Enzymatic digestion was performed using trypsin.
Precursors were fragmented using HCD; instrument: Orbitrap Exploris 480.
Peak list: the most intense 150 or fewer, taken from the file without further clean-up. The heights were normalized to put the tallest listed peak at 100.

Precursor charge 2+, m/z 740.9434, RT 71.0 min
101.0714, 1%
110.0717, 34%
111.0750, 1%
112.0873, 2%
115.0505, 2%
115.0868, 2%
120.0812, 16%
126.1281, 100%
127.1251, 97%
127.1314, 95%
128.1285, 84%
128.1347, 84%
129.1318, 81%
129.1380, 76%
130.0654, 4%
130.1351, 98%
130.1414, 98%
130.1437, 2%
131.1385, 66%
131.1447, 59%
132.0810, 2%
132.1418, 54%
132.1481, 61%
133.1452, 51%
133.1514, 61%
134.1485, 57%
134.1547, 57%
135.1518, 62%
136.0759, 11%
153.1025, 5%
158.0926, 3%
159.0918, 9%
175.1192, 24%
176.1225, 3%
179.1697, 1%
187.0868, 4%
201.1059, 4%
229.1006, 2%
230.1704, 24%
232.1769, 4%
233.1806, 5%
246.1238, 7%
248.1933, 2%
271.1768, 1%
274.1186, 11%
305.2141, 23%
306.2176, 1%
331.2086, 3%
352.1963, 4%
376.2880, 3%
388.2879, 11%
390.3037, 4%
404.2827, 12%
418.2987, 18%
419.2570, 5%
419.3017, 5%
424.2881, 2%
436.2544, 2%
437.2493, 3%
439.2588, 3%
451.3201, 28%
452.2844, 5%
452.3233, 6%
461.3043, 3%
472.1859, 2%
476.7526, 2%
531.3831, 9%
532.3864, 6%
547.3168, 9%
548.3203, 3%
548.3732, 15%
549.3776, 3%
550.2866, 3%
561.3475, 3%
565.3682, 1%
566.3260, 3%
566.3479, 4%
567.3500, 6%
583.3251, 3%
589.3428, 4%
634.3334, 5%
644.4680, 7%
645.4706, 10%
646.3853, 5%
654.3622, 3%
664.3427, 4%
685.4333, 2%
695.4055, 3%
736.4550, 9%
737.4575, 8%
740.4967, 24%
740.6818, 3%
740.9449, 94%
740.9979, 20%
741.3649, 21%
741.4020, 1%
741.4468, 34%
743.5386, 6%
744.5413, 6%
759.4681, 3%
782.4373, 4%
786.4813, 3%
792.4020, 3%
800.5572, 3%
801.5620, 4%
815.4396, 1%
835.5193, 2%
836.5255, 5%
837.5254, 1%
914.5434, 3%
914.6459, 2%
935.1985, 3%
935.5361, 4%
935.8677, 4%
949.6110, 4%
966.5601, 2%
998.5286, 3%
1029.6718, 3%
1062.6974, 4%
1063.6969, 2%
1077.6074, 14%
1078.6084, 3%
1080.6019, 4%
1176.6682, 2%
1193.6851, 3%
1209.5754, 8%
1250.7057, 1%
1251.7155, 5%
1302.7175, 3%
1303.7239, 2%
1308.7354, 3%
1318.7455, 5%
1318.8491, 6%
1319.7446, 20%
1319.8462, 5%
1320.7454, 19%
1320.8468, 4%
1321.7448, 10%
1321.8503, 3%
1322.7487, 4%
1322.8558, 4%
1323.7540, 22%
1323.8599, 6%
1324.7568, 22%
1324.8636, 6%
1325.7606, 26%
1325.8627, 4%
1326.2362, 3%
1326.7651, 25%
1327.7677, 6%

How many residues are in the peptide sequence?
Length: 10 residues.

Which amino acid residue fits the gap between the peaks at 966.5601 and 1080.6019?
The spacing comes out at 114.0418. That corresponds to asparagine (N), residue mass 114.0429.

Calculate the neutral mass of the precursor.
That works out to 1479.872 Da: (m/z − 1.00728) × 2.

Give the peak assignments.
175.12 (y1), 786.48 (y7), 914.54 (y8), 1077.61 (y9), 404.28 (b1), 567.35 (b2), 695.41 (b3), 782.44 (b4), 966.56 (b6), 1080.60 (b7), 1193.69 (b8), 158.09 (y1-NH3), 271.18 (y2-NH3), 1176.67 (b8-NH3), 376.29 (a1), 740.94 (p++), 101.07 (imm Q), 112.09 (imm R-NH3), 136.08 (imm Y), 305.21 (cleaved tag), 126.13 (reporter), 127.13 (reporter), 127.13 (reporter), 128.13 (reporter), 128.13 (reporter), 129.13 (reporter), 129.14 (reporter), 130.14 (reporter), 130.14 (reporter), 130.14 (reporter), 131.14 (reporter), 131.14 (reporter), 132.14 (reporter), 132.15 (reporter), 133.15 (reporter), 133.15 (reporter), 134.15 (reporter), 134.15 (reporter), 135.15 (reporter), 176.12 (y1 iso1), 306.22 (cleaved tag iso1), 1078.61 (y9 iso1)

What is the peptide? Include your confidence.
(+304.21)-VYQSLANLIR [99%]
Likely co-fragmented peptide: (+304.21)-LLLVGIDK(+304.21)/2 at m/z 740.00, with 451.32 (y1), 531.38 (b2), 566.35 (y2), 644.47 (b3), 736.46 (y4), 743.54 (b4), 800.56 (b5), 835.52 (y5)